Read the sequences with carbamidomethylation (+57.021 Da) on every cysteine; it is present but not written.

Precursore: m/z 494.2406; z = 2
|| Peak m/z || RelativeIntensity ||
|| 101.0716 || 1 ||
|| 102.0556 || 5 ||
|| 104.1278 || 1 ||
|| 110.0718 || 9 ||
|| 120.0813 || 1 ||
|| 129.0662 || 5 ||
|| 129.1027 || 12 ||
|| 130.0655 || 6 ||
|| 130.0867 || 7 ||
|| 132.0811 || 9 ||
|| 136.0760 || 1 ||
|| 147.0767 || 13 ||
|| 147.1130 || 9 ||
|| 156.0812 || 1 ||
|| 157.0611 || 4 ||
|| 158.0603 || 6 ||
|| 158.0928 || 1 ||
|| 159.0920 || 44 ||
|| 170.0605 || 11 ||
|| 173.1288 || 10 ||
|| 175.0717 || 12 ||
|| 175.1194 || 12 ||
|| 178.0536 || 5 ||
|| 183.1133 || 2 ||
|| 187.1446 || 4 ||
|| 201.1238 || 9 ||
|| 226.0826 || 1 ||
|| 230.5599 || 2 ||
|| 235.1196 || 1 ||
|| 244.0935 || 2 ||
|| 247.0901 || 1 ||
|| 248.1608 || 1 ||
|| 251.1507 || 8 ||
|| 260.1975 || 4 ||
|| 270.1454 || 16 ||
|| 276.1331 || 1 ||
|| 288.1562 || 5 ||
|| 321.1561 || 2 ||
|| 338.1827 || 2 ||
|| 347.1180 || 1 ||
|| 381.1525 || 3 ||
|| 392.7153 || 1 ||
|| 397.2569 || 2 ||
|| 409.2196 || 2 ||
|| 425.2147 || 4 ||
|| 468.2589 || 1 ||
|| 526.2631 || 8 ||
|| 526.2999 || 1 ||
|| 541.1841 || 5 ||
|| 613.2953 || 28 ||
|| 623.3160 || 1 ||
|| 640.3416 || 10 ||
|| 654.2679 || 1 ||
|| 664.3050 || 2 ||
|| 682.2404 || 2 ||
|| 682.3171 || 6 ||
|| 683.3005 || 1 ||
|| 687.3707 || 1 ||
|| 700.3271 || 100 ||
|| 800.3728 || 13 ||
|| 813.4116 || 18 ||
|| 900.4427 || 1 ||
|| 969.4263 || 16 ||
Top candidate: SSISSTSYR, 99%
Mods: none; Chemical formula: C40H66N12O17; Calculated mass: 986.4669 Da; Share of listed intensity explained: 53%; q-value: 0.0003; Protein's organism: Mus musculus; Precursor neutral mass: 986.467 Da
Fragment annotation:
| m/z | ion |
|---|---|
| 136.0760 | Y immonium |
| 147.0767 | a2 |
| 157.0611 | b2-18 |
| 158.0928 | y1-17 |
| 173.1288 | int SI-28 |
| 175.0717 | b2 |
| 175.1194 | y1 |
| 183.1133 | int SI-18 |
| 201.1238 | int SI |
| 270.1454 | b3-18 |
| 288.1562 | b3 |
| 321.1561 | y2-17 |
| 338.1827 | y2 |
| 425.2147 | y3 |
| 526.2631 | y4 |
| 613.2953 | y5 |
| 682.3171 | y6-18 |
| 683.3005 | y6-17 |
| 700.3271 | y6 |
| 813.4116 | y7 |
| 900.4427 | y8 |

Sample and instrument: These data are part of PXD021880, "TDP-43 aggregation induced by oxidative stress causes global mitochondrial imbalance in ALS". The sample under study is from Mus musculus. Digestion was done with trypsin. Data acquired on Q Exactive HF. Multiply charged fragments may be listed at their singly charged m/z, since the data were charge-deconvoluted.